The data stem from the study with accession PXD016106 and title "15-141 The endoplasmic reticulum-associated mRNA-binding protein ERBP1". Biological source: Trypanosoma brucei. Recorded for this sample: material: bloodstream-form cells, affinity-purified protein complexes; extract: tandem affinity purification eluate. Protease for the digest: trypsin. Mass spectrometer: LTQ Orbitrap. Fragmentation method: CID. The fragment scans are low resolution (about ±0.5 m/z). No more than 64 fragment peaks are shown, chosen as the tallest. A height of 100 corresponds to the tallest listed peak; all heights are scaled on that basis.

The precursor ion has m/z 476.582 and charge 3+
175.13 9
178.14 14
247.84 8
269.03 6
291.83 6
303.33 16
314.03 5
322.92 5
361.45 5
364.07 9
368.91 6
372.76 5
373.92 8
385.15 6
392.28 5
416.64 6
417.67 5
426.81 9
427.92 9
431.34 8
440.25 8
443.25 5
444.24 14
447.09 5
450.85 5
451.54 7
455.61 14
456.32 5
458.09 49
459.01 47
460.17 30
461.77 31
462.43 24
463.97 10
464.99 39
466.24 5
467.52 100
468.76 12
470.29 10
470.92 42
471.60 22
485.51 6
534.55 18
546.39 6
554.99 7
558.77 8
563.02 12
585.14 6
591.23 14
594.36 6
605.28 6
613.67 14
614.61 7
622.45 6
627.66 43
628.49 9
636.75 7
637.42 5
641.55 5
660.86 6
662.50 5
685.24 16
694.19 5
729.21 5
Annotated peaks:
| m/z | ion |
|---|---|
| 175.13 | y1 |
| 605.28 | b4 |
| 303.33 | b4++ |
| 534.55 | b8++ |
| 563.02 | b9++ |
| 627.66 | b10++ |
| 470.92 | parent-H2O+++ |
Match: RYREYTVVGER (confidence 80%)